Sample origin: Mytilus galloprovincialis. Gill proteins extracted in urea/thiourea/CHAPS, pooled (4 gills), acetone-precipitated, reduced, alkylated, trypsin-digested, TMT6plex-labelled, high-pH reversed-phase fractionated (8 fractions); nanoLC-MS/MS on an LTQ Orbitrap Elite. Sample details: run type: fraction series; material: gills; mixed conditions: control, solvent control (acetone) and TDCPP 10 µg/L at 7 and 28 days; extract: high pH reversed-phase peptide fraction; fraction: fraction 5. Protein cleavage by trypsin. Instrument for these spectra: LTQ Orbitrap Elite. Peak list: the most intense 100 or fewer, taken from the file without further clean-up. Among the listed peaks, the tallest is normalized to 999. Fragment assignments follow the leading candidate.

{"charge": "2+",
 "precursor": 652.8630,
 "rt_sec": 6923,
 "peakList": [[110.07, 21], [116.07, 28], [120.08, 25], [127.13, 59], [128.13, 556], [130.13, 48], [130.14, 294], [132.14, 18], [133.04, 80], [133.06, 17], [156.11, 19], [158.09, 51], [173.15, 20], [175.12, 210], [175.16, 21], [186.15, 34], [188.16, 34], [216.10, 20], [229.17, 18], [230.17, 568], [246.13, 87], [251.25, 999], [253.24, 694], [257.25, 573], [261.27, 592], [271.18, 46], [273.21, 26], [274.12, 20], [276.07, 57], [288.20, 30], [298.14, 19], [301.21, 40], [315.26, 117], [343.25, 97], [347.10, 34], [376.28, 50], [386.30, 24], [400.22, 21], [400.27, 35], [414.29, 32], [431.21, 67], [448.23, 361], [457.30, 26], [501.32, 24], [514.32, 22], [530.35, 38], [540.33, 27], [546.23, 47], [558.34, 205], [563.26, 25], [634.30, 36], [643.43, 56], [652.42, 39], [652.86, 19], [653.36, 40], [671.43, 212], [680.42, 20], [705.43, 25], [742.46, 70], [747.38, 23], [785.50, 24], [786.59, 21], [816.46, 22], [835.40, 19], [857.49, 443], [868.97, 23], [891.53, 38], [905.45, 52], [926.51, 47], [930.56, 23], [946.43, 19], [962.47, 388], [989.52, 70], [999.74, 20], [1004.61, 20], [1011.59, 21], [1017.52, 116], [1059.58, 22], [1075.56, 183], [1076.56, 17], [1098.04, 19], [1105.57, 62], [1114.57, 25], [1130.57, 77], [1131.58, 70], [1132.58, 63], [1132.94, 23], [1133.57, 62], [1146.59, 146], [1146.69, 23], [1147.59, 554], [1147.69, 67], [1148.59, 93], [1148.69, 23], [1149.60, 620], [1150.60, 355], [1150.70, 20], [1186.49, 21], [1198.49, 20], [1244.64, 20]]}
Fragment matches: reporter ion (127.13) | reporter ion (128.13) | reporter ion (130.13) | reporter ion (130.14) | imm C(cam) (133.04) | y1-NH3 (158.09) | y1 (175.12) | int. GGT (216.10) | intact tag (230.17) | y2-NH3 (271.18) | y2 (288.20) | a1 (315.26) | b1 (343.25) | int. ADC(cam) (347.10) | b2 (400.27) | y3-NH3 (431.21) | y3 (448.23) | b3 (457.30) | a4 (530.35) | b4-H2O (540.33) | y4-NH3 (546.23) | b4 (558.34) | y4 (563.26) | y5 (634.30) | a5 (643.43) | prec^2 (652.86) | b5 (671.43) | b6 (742.46) | y6 (747.38) | b7 (857.49) | y8 (905.45) | y9 (962.47) | a8 (989.52) | b8 (1017.52)
Best candidate: (tmt)-LGGTLADC(cam)IR 0.99
Modified residues: a TMT 6/10/11-plex tag on the N-terminus and carbamidomethylation on C8
Formula: C52[13C]4H98N15[15N]O17S
Precursor mass error: -0.5 ppm
Matched intensity: 41%
Bonds covered: 9 of 9
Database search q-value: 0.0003
Protein: Creatine kinase (MGAL_10B074657, A0A8B6CKS3)
Protein positions: 39-48